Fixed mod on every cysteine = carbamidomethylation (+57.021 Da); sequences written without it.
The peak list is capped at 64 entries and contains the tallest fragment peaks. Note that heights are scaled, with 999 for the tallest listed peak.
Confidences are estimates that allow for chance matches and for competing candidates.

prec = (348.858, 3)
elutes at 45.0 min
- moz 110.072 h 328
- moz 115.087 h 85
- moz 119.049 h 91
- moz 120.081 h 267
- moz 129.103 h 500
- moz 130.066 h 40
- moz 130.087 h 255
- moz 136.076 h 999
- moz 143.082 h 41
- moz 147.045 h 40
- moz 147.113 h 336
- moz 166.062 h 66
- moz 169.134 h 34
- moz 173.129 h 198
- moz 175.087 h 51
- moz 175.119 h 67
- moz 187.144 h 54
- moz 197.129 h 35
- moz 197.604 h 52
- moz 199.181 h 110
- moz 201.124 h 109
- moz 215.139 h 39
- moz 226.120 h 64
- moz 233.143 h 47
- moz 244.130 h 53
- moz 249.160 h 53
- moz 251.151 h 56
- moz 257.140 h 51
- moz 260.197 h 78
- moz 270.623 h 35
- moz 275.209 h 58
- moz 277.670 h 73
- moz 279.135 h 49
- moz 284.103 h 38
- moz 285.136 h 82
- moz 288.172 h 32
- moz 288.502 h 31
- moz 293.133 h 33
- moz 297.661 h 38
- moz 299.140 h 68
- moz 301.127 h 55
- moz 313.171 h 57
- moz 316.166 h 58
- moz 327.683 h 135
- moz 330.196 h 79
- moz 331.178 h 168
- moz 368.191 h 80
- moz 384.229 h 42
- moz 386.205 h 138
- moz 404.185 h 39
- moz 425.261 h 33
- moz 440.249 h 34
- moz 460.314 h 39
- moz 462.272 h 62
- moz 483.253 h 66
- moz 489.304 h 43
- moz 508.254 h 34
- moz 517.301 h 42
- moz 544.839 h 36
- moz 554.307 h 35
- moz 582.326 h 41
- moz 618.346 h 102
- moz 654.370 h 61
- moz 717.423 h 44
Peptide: YHFHSLIK (0.99)
Taxon: Bombyx mori; Neutral mass: 1043.552 Da; Order not fixed by the main ion series: Y1-H2, F3-H4
Fragment matches: imm(H) (110.072), imm(F) (120.081), y1-H2O (129.103), y1-NH3 (130.087), imm(Y) (136.076), y1 (147.113), y3²⁺ (187.144), y2 (260.197), b4²⁺ (293.133), b2 (301.127), y4 (460.314)

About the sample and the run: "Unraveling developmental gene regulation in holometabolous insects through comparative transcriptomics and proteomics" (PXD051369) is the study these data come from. The sample was obtained from Bombyx mori. Recorded for this sample: material: whole animal; time: pupa, day 3 post-pupation; stage: pupa. The protease here was trypsin. Mass spectrometer Orbitrap Exploris 480, fragmentation HCD.